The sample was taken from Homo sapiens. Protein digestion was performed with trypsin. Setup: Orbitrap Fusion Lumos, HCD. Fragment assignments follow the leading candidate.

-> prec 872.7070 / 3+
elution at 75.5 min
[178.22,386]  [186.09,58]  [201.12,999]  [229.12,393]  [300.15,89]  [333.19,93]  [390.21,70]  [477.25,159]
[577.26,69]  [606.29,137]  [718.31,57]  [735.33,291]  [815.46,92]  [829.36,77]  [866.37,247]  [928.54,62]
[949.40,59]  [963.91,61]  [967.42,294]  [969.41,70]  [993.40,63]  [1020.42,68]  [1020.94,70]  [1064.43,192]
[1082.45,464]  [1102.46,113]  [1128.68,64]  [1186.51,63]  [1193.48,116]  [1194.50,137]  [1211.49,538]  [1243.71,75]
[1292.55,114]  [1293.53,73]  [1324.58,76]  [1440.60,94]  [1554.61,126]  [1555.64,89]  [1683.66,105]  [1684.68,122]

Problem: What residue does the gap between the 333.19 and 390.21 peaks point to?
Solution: They sit 57.02 apart, and that matches glycine (G) (residue mass 57.02).

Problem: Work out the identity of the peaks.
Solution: y(2)+ (333.19) | y(3)+ (390.21) | y(4)+ (477.25) | y(5)+ (606.29) | y(6)+ (735.33) | y(7)+ (866.37) | y(8)+ (967.42) | y(9)+ (1082.45) | y(10)+ (1211.49) | y(11)+ (1324.58) | y(13)+ (1554.61) | y(14)+ (1683.66) | y(16)++ (1020.42) | y(19)++ (1194.50) | b(2)+ (229.12) | b(3)+ (300.15) | b(5)+ (577.26) | b(10)+ (1292.55) | y(6)-NH3+ (718.31) | y(8)-H2O+ (949.40) | y(9)-H2O+ (1064.43) | y(10)-H2O+ (1193.48) | a(2)+ (201.12) | internal AN (186.09) | y(14)+ iso1 (1684.68)

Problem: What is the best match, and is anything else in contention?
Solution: DIANYNK(+114.04)EDDIEDTMEESGWK
Estimated confidence: 0.99

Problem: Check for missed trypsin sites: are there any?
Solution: Zero missed sites.

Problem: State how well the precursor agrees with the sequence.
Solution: The calculated value is m/z 872.7063, and the resulting error is +0.8 ppm.

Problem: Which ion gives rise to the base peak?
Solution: mz=201.12; ion=a(2)+; description=the first 2 residues (DI), charge 1+, minus CO